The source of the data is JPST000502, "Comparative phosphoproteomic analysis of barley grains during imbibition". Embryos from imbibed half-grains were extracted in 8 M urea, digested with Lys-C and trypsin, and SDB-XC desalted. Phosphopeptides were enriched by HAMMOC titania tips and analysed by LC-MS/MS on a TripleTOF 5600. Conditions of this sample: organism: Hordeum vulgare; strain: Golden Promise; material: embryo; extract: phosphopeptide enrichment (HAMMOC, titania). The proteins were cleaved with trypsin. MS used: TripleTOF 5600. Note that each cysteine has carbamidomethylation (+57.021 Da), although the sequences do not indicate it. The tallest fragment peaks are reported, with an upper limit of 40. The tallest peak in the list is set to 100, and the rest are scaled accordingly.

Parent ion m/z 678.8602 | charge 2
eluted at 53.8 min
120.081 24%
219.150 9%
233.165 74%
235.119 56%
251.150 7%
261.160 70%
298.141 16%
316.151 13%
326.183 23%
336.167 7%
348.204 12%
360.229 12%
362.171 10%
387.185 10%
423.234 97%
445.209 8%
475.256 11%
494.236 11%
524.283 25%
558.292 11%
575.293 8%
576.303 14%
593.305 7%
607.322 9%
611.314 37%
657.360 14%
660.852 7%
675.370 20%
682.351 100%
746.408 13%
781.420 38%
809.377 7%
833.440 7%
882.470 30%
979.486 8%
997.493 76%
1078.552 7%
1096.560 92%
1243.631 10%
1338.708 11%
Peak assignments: 326.183: y3; 423.234: y4; 524.283: y5; 611.314: y6; 682.351: y7; 781.420: y8; 882.470: y9; 997.493: y10; 1096.560: y11; 1243.631: y12; 261.160: b2; 360.229: b3; 475.256: b4; 576.303: b5; 675.370: b6; 746.408: b7; 833.440: b8; 593.305: y6-H2O; 979.486: y10-H2O; 1078.552: y11-H2O; 558.292: b5-H2O; 657.360: b6-H2O; 233.165: a2; 235.119: internal PH; 251.150: internal HI; 298.141: internal VDT-H2O; 316.151: internal VDT; 336.167: internal TPH; 348.204: internal PHI; 362.171: internal FVD; 387.185: internal DTVA; 120.081: imm. F
Proposed sequence: IFVDTVASTPHIG
Reliability: 0.99
Alternatives: nothing close
Mods: none; Mass error: -2.0 ppm; Matched intensity: 93%; Backbone bonds with an ion: 10 of 12; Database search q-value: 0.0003; Precursor neutral mass: 1355.706 Da